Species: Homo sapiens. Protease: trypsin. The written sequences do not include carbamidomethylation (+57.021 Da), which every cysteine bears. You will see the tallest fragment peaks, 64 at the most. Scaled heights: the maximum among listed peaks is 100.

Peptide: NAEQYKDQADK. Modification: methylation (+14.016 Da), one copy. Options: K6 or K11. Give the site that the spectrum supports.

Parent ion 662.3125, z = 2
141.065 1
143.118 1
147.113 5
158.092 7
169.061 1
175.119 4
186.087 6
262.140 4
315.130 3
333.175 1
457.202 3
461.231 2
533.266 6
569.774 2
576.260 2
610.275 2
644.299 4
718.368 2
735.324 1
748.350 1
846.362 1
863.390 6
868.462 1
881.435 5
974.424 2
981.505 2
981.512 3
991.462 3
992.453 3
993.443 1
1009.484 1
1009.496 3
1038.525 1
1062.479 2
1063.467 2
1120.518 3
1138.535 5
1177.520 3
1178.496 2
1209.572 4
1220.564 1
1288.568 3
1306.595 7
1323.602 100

Take y1 at 147.113, y2 at 262.140 and b7 at 863.390: this evidence fits K6 and not K11. With the modification at K6, the peptide reads NAEQYK[+14.0157]DQADK.

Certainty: 90%
Peaks accounted for:
mz,ion
147.113,y1
158.092,a2
169.061,b2-NH3
186.087,b2
262.140,y2
315.130,b3
333.175,y3
461.231,y4
569.774,y9^2
576.260,y5
718.368,y6
748.350,b6
846.362,b7-NH3
863.390,b7
881.435,y7
974.424,b8-NH3
991.462,b8
992.453,y8-NH3
1009.496,y8
1062.479,b9
1120.518,y9-H2O
1138.535,y9
1177.520,b10
1209.572,y10